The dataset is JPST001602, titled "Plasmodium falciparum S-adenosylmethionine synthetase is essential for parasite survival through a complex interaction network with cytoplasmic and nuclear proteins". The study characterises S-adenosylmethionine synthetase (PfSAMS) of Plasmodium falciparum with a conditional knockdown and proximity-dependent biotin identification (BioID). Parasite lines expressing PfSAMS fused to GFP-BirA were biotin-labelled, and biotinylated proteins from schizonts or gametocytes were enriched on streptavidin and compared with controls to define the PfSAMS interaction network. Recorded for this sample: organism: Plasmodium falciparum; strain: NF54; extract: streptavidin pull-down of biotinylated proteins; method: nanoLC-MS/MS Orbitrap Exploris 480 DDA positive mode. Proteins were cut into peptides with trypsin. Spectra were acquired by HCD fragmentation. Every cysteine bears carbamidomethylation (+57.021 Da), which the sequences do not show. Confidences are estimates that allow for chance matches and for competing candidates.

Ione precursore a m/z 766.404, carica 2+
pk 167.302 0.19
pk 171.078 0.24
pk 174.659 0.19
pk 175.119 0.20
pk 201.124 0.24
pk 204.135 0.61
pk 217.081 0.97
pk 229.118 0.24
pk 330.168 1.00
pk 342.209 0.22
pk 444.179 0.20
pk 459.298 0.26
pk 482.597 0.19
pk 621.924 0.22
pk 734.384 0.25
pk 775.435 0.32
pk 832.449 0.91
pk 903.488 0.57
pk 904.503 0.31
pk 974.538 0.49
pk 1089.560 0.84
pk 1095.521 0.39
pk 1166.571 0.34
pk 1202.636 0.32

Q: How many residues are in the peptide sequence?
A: Residues: 16.

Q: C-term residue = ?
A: Lysine, symbol K.

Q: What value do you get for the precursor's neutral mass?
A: From (m/z − 1.00728) × 2 we get 1530.793 Da.

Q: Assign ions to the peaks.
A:
y2 +GK	204.14
y5 +AAI	459.30
y8 +NTT	775.44
y9 +G	832.45
y10 +A	903.49
y11 +A	974.54
y12 +D	1089.56
y13 +L	1202.64
b2 +TD	217.08
b3 +I	330.17
internal DI-28	201.12
internal DI	229.12

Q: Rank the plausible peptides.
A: TDILDAAGNTTAAIGK (99%)

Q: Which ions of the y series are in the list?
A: y2, y5, y8, y9, y10, y11, y12 and y13.

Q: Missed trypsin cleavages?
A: Missed sites: 0.